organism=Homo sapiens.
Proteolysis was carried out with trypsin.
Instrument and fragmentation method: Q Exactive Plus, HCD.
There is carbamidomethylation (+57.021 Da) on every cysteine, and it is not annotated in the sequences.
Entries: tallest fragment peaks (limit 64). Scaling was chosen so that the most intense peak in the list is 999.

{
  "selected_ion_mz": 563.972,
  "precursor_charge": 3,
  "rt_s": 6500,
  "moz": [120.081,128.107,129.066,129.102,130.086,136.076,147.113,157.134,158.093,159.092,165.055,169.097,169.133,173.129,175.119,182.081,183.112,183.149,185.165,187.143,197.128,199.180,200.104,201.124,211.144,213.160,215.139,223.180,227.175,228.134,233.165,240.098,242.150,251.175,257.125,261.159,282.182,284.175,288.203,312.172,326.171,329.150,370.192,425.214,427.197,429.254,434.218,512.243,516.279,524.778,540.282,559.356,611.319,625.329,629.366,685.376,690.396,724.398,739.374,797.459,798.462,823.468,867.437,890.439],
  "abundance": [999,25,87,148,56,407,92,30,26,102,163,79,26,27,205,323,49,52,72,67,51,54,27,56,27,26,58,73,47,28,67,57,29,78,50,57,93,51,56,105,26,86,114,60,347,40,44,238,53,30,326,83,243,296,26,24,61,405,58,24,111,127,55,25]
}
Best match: (+26)-VWDLAQQVVLSSYR
Estimated probability: 0.90
Theoretical neutral mass: 1688.8886 Da
Cleavages seen: 11 of 13
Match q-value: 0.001
Protein match: Methylosome protein WDR77 (WDR77, Q9BQA1)
Residues: 151-164
Observed mass: 1688.894 Da
Matched peaks: 136.076 is immonium Y; 158.093 is y1-NH3; 159.092 is immonium W; 173.129 is int. LS-CO; 175.119 is y1; 183.112 is int. LS-H2O; 185.165 is int. VL-CO; 200.104 is int. AQ; 201.124 is int. LS; 213.160 is int. VL; 228.134 is int. QV; 257.125 is int. QQ; 284.175 is a2; 312.172 is b2; 425.214 is y3; 427.197 is b3; 512.243 is y4; 540.282 is b4; 611.319 is b5; 625.329 is y5; 724.398 is y6; 739.374 is b6; 823.468 is y7; 867.437 is b7